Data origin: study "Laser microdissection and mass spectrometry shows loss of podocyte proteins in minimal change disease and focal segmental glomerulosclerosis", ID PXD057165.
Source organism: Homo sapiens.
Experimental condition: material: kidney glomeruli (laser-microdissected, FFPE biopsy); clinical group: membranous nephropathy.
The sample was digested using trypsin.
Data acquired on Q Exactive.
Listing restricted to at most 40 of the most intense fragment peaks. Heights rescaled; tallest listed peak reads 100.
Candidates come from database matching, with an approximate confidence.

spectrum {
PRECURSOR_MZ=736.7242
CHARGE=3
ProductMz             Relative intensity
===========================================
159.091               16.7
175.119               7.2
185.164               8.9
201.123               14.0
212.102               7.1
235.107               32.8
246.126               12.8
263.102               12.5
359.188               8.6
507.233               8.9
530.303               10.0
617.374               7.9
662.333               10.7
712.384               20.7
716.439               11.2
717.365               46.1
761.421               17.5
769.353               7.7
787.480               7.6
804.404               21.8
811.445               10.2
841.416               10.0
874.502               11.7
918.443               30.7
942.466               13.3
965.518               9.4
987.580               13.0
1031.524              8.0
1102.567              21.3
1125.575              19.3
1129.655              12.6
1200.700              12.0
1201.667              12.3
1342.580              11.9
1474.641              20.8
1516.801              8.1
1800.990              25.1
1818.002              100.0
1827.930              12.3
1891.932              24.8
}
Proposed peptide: DFQPVLH(cam)LVALNSPLSGGMR
Certainty: favoured, 70%
Assigned peaks: 175.119 -> y1 | 201.123 -> int. LS | 235.107 -> a2 | 263.102 -> b2 | 359.188 -> y7++ | 507.233 -> y5 | 617.374 -> int. PVLH(cam)L | 716.439 -> int. PVLH(cam)LV | 717.365 -> y7 | 804.404 -> y8 | 811.445 -> y15++ | 918.443 -> y9 | 1031.524 -> y10 | 1102.567 -> y11 | 1800.990 -> y17-NH3 | 1818.002 -> y17